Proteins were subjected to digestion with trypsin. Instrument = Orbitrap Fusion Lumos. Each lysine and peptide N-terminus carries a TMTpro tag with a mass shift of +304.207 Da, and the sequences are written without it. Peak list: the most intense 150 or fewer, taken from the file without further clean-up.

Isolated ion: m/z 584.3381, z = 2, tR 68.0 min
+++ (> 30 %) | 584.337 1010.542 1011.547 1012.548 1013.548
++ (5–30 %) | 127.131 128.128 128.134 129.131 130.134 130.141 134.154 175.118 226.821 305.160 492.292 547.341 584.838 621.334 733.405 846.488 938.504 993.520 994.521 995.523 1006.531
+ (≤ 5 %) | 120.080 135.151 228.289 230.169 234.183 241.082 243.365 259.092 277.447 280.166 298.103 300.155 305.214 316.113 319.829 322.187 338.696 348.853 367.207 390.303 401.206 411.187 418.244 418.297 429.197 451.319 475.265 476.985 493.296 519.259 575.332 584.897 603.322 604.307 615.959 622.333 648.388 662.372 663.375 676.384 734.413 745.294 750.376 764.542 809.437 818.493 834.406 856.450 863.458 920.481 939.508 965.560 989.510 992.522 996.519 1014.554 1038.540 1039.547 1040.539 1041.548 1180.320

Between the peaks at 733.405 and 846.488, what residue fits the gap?
The distance between the peaks is 113.083, which fits the residue mass of leucine or isoleucine (L/I), 113.084.

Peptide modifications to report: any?
Negative.

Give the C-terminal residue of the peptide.
Arginine [R].

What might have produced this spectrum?
IEEGLFR
Assignment confidence: confident, 99%
Alternative assignments: nothing close

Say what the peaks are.
* 584.337 = p^2+
* 129.131 = reporter ion
* 130.134 = reporter ion
* 127.131 = reporter ion
* 128.134 = reporter ion
* 128.128 = reporter ion
* 492.292 = y_4
* 584.838 = p^2+ 13C
* 733.405 = b_4
* 130.141 = reporter ion
* 621.334 = y_5
* 846.488 = b_5
* 175.118 = y_1
* 134.154 = reporter ion
* 305.160 = y_2-NH3
* 547.341 = b_2
* 418.297 = b_1
* 120.080 = imm F
* 750.376 = y_6
* 818.493 = a_5
* 676.384 = b_3
* 135.151 = reporter ion
* 305.214 = cleaved tag
* 322.187 = y_2
* 575.332 = p-H2O^2+
* 475.265 = y_4-NH3
* 316.113 = EEG internal
* 390.303 = a_1
* 648.388 = a_3
* 734.413 = b_4 13C
* 493.296 = y_4 13C
* 604.307 = y_5-NH3
* 418.244 = y_3-NH3
* 298.103 = EEG-H2O internal
* 300.155 = EGL internal
* 603.322 = y_5-H2O
* 622.333 = y_5 13C
* 429.197 = EEGL internal